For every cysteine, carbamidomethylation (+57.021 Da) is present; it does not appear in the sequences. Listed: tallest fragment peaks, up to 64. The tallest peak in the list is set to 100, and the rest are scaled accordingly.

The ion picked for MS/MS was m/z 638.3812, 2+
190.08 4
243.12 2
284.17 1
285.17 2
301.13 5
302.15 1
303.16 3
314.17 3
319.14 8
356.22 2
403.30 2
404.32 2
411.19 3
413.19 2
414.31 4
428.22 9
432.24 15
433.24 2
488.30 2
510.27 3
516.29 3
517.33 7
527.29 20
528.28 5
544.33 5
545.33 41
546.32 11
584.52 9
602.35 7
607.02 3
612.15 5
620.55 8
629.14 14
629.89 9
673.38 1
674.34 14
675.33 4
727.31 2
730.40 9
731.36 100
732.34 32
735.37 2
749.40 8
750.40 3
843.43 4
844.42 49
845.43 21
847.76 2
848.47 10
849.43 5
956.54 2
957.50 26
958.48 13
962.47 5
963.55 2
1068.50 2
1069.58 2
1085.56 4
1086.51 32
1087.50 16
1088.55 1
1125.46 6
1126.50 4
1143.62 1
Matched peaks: b(2) (190.08), b(3)-H2O (301.13), y(2) (314.17), b(3) (319.14), a(4) (404.32), y(3)-NH3 (411.19), b(4)-H2O (414.31), y(3) (428.22), b(4) (432.24), b(4) 13C (433.24), y(4)-NH3 (510.27), a(5) (517.33), y(4) (527.29), b(5) (545.33), b(5) 13C (546.32), b(6) (602.35), precursor-H2O^2 (629.14), y(5) (674.34), y(5) 13C (675.33), y(6) (731.36), y(6) 13C (732.34), b(7) (749.40), b(7) 13C (750.40), y(7) (844.42), y(7) 13C (845.43), b(8) (848.47), b(8) 13C (849.43), y(8) (957.50), y(8) 13C (958.48), b(9) (962.47), b(9) 13C (963.55), y(9)-H2O (1068.50), y(9) (1086.51), y(9) 13C (1087.50), b(10) (1125.46), b(10) 13C (1126.50)
Top hit: GK[Label:2H(4)]ELLGFVNYK[Label:2H(4)]
Match probability: 0.99
Modifications: a SILAC label on K2 and a SILAC label on K11 | Calculated mass: 1274.7474 Da | Precursor mass error: +0.3 ppm | Explained intensity: 84% | Bonds covered: 9 of 10 | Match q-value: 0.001 | Protein: Interferon-induced GTP-binding protein Mx2 (MX2, P20592) | Position in protein: 489-499 | Taxon: Homo sapiens

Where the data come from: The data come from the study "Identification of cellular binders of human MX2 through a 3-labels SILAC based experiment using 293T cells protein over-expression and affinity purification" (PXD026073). This one is from Homo sapiens. Experimental condition: strain: 293T; material: cell lysate; extract: streptavidin affinity purification. Digestion enzyme: trypsin. Measurements were performed with LTQ Orbitrap Velos as the instrument. Fragment tolerance: 0.5 m/z.